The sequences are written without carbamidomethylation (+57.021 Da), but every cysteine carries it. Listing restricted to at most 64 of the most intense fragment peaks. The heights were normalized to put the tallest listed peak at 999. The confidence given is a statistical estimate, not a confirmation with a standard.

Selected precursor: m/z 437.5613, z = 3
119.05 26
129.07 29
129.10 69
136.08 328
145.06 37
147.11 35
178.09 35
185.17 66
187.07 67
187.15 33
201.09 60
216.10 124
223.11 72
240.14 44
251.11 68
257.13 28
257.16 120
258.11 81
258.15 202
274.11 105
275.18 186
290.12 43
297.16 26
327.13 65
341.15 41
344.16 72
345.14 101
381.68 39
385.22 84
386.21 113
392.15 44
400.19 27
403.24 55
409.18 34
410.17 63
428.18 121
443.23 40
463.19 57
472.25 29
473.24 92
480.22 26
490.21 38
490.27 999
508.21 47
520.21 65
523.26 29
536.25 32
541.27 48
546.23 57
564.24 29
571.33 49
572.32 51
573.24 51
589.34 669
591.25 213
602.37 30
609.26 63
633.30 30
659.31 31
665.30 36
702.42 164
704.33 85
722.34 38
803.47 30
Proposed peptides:
1) YSGEATLVSQQK (0.99)
Modified residues: none
Elemental formula: C56H91N15O21
Calculated monoisotopic mass: 1309.6514 Da
Precursor error: +8.1 ppm
Matched intensity: 78%
Protein: Outer dynein arm-docking complex subunit 3 (ODAD3, A5D8V7)
Species: Homo sapiens
Precursor neutral mass: 1309.662 Da
Order taken from the database: Y1-S2, G3-A5
Labelled peaks: y1 = 147.11 | y2 = 275.18 | y3 = 403.24 | y4 = 490.27 | y5 = 589.34 | y6 = 702.42 | y7 = 803.47 | b2 = 251.11 | b5 = 508.21 | b6 = 609.26 | b7 = 722.34 | y1-H2O = 129.10 | y2-H2O = 257.16 | y2-NH3 = 258.15 | y3-H2O = 385.22 | y3-NH3 = 386.21 | y4-H2O = 472.25 | y4-NH3 = 473.24 | y5-H2O = 571.33 | b3-H2O = 290.12 | b6-H2O = 591.25 | b7-H2O = 704.33 | a2 = 223.11 | a5 = 480.22 | int(SG) = 145.06 | int(GE) = 187.07 | int(EA) = 201.09 | int(SQ) = 216.10 | int(QQ) = 257.13 | int(GEA) = 258.11 | int(SGE) = 274.11 | int(SQQ) = 344.16 | int(SGEA) = 345.14 | int(VSQQ) = 443.23 | imm(Y) = 136.08

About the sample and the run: Biological source: Homo sapiens. Digestion: trypsin. Tandem mass spectra were obtained by HCD.